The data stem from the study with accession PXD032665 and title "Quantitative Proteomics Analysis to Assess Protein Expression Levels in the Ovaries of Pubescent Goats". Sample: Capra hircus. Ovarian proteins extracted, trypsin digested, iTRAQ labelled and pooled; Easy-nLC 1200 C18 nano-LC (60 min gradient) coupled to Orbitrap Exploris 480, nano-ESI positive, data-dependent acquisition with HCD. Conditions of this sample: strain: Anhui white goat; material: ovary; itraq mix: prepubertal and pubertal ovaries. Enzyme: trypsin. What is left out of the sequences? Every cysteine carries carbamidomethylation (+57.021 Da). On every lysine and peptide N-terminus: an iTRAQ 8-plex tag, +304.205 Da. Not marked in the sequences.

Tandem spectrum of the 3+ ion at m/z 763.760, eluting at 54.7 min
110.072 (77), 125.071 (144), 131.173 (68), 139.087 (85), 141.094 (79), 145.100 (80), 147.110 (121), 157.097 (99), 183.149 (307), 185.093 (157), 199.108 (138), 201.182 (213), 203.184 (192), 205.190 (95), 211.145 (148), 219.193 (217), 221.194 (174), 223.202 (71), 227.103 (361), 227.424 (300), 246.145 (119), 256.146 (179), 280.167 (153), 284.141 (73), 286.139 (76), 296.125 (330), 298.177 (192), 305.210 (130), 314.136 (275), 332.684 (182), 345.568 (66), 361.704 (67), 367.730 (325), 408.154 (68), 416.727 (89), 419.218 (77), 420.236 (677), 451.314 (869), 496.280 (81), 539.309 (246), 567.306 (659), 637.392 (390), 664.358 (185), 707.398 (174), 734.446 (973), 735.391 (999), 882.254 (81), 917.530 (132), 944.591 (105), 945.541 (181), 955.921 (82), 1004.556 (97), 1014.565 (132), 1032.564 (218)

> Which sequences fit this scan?
1. DFPAPLSPESPLPWK (confidence 0.99)

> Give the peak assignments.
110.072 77 ?
125.071 144 ?
131.173 68 ?
139.087 85 ?
141.094 79 ?
145.100 80 ?
147.110 121 ?
157.097 99 internal SP-CO
183.149 307 internal PL-CO
185.093 157 internal SP
199.108 138 internal PE-CO
201.182 213 ?
203.184 192 ?
205.190 95 ?
211.145 148 internal PL
219.193 217 ?
221.194 174 ?
223.202 71 ?
227.103 361 internal PE
227.424 300 ?
246.145 119 ?
256.146 179 ?
280.167 153 ?
284.141 73 ?
286.139 76 ?
296.125 330 internal SPE-H2O
298.177 192 internal PLS
305.210 130 cleaved tag
314.136 275 internal SPE
332.684 182 ?
345.568 66 ?
361.704 67 ?
367.730 325 y3²⁺
408.154 68 ?
416.727 89 ?
419.218 77 ?
420.236 677 b1
451.314 869 y1
496.280 81 ?
539.309 246 a2
567.306 659 b2
637.392 390 y2
664.358 185 b3
707.398 174 a4
734.446 973 y3
735.391 999 b4
882.254 81 ?
917.530 132 a6
944.591 105 y5
945.541 181 b6
955.921 82 ?
1004.556 97 ?
1014.565 132 b7-H2O
1032.564 218 b7

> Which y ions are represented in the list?
y1, y2, y3 and y5.